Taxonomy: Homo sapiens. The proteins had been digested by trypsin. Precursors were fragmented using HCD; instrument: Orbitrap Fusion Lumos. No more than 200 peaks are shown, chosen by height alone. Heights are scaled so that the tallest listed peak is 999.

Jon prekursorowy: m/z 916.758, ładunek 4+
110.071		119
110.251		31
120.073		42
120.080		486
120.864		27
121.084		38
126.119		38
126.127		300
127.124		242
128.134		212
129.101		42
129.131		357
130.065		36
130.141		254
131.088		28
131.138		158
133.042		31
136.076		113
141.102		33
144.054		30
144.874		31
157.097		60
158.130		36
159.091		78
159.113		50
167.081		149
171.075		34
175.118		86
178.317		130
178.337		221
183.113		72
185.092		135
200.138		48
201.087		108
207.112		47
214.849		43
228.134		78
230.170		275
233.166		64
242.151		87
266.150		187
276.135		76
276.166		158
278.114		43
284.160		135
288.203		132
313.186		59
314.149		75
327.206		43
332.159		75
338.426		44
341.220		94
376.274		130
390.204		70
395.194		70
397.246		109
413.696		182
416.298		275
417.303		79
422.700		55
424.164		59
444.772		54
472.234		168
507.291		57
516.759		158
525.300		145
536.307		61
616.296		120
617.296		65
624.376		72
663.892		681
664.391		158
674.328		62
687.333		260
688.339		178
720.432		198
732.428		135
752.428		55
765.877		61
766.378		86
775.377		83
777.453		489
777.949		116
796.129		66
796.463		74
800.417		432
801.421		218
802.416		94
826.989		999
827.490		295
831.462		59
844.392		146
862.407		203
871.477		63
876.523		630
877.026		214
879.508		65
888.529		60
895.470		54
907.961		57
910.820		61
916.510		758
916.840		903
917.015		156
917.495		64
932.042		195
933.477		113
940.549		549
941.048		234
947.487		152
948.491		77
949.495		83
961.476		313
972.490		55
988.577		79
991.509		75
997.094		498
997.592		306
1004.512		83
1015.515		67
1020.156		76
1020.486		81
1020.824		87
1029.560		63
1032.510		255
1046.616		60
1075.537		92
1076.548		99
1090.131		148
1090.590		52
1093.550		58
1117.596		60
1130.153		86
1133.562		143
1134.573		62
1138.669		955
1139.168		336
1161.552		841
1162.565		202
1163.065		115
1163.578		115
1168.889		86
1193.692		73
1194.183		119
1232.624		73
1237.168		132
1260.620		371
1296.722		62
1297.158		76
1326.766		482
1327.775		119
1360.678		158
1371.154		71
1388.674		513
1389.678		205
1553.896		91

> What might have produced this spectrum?
RETWTTSVAEVQPSVLQVVNLPLVERPVC[+57.0215]K[+229.1629] (99%)

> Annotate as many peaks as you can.
tag reporter 126.119 | tag reporter 126.127 | tag reporter 127.124 | tag reporter 128.134 | tag reporter 129.131 | tag reporter 130.141 | tag reporter 131.138 | immonium C(cam) 133.042 | internal-PS-CO 157.097 | immonium W 159.091 | internal-PS-H2O 167.081 | internal-PS 185.092 | internal-VQ-CO 200.138 | internal-AE 201.087 | internal-VQ 228.134 | whole tag 230.170 | internal-LQ 242.151 | internal-PSV-H2O 266.150 | internal-PSV 284.160 | internal-VVN 313.186 | internal-VLQ 341.220 | y1 376.274 | internal-PSVL 397.246 | b7-H2O++ 422.700 | y5++ 444.772 | b8-H2O++ 472.234 | b9++ 516.759 | internal-PSVLQ 525.300 | y2 536.307 | y9++ 663.892 | y9++ isotope 664.391 | b5 674.328 | y10++ 720.432 | y4 732.428 | b6 775.377 | y11++ 777.453 | y11++ isotope 777.949 | y12++ 826.989 | y12++ isotope 827.490 | b7-H2O 844.392 | b7 862.407 | y13++ 876.523 | y13++ isotope 877.026 | y5 888.529 | y14-NH3++ 932.042 | a8 933.477 | y14++ 940.549 | y14++ isotope 941.048 | b8 961.476 | y15-NH3++ 988.577 | y15++ 997.094 | y15++ isotope 997.592 | a9 1004.512 | b9 1032.510 | y16++ 1046.616 | y17++ 1090.131 | y18-NH3++ 1130.153 | a10 1133.562 | a10 isotope 1134.573 | y18++ 1138.669 | y18++ isotope 1139.168 | b10 1161.552 | b10 isotope 1162.565 | b10 2nd isotope 1163.578 | y19-H2O++ 1193.692 | y19-NH3++ 1194.183 | a11 1232.624 | b11 1260.620 | y9 1326.766 | y9 isotope 1327.775 | a12 1360.678 | b12 1388.674 | b12 isotope 1389.678 | y11 1553.896

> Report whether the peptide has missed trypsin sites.
1: after R1.